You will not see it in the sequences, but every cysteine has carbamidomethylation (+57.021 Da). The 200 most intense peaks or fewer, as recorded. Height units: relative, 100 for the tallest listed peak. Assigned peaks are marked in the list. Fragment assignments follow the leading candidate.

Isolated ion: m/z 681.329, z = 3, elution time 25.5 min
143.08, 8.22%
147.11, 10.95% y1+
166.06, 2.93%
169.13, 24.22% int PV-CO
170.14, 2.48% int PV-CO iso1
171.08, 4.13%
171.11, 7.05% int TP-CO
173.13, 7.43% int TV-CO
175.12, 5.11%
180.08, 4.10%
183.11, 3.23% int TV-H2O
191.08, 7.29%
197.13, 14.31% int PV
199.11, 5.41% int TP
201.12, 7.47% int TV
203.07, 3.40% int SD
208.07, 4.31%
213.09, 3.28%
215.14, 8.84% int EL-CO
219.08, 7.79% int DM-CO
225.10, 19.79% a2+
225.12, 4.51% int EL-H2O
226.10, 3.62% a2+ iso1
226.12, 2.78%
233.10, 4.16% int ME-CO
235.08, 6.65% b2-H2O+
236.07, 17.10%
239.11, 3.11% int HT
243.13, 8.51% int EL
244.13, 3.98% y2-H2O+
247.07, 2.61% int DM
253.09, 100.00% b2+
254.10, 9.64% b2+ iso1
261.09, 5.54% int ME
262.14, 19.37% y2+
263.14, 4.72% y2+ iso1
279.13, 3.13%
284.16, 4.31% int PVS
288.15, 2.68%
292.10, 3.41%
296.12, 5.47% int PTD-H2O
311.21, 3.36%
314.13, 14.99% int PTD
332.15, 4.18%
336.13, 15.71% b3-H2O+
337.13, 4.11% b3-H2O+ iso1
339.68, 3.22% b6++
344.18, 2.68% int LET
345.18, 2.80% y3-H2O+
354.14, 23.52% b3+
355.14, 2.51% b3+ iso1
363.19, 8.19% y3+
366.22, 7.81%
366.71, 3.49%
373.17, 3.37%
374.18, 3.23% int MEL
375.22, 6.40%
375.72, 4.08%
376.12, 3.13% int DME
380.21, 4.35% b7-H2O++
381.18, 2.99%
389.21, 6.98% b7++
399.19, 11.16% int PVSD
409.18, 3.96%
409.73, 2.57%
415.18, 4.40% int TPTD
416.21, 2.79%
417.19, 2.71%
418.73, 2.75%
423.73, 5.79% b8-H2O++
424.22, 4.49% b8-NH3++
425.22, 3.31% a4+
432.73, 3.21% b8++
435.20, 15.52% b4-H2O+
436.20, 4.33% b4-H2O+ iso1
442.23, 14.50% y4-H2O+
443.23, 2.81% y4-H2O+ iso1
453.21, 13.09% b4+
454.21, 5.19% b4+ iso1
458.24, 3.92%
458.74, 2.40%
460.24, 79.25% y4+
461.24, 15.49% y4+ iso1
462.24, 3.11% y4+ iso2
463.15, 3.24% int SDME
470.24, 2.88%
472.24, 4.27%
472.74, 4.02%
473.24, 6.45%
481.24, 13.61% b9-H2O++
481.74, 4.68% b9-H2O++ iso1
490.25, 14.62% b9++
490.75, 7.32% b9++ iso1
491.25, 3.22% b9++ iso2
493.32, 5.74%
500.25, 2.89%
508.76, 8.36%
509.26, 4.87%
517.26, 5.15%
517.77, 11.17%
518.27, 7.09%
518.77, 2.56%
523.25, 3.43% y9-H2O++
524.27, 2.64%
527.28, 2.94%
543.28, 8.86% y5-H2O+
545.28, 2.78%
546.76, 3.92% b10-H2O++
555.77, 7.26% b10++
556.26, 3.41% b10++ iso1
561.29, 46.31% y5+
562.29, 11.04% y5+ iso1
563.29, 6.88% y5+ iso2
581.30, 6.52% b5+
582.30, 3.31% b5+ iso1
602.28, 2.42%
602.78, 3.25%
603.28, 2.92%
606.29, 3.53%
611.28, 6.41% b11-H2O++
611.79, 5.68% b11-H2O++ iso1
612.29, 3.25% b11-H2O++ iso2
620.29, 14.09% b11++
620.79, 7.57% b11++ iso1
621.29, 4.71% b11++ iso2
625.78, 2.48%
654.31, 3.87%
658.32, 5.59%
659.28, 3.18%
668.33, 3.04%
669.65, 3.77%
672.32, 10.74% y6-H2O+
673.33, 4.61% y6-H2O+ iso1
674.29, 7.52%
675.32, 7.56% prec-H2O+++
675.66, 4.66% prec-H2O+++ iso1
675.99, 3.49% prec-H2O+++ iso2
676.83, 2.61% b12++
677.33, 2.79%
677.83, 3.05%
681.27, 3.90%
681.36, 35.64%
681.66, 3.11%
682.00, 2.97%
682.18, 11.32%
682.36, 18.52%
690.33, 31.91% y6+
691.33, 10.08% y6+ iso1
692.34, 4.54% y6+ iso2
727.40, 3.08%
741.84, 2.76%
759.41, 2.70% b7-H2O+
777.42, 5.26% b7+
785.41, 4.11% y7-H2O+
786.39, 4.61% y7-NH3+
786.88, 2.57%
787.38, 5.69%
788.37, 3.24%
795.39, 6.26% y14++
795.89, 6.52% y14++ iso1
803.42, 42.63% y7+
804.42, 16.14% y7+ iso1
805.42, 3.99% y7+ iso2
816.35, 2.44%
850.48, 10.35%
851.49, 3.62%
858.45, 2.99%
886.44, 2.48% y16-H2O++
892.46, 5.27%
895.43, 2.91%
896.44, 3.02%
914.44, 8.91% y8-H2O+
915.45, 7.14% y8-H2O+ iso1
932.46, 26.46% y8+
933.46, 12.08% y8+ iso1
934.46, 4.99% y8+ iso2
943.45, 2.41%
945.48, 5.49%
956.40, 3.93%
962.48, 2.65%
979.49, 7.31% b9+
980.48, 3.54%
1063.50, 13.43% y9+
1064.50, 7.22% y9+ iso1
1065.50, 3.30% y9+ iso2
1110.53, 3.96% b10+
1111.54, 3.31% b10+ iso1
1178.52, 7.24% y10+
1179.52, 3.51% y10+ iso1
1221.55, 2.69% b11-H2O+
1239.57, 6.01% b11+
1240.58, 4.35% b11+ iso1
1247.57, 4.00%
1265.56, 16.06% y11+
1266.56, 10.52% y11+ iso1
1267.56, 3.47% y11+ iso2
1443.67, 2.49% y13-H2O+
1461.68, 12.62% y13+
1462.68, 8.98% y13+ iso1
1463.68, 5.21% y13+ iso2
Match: DHTVKPVSDMELETPTDK
Posterior probability: 0.99
PTMs: none; Chemical formula: C86H140N22O33S; Share of listed intensity explained: 74%; Bonds covered: 16 of 17; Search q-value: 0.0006; Taxon: Homo sapiens; Precursor neutral mass: 2040.965 Da

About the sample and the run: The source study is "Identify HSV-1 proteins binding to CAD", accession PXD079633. Source species: Homo sapiens. Recorded for this sample: strain: HEK293T; material: cell lysate; genotype: overexpression of Flag-tagged CAD; treatment: HSV-1 infection. Proteolysis: trypsin. Mass spectrometer: Q Exactive. Fragmentation method: HCD.